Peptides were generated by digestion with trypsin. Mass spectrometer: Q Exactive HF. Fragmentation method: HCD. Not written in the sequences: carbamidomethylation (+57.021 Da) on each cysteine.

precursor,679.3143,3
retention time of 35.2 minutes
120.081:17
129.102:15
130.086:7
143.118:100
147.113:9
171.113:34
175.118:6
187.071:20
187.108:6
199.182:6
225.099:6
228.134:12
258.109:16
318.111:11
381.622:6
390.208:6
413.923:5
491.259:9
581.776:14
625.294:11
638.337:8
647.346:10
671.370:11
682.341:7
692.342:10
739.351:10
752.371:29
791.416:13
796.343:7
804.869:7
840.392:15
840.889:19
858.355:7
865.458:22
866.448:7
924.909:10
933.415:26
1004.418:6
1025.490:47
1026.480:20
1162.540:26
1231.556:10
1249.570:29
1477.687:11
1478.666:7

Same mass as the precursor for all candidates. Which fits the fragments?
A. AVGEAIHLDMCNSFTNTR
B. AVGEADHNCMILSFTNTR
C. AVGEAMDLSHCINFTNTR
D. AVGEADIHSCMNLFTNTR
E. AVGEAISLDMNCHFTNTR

Option C: AVGEAMDLSHCINFTNTR. The matched b and y ions number 9 for A, 9 for B, 18 for C, 10 for D and 9 for E.

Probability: 0.99
Annotation: 120.08 (F immonium), 143.12 (a2), 171.11 (b2), 175.12 (y1), 187.07 (int GE), 225.10 (int SH), 228.13 (b3), 258.11 (int GEA), 318.11 (int AMD), 390.21 (y3), 491.26 (y4), 581.78 (y9^2), 625.29 (y10^2), 638.34 (y5), 739.35 (y12^2), 752.37 (y6), 796.34 (y13-NH3^2), 804.87 (y13^2), 840.39 (y14^2), 840.89 (y14^2 13C), 865.46 (y7), 924.91 (y16-NH3^2), 933.42 (y16^2), 1025.49 (y8), 1162.54 (y9), 1231.56 (y10-H2O), 1249.57 (y10), 1477.69 (y12)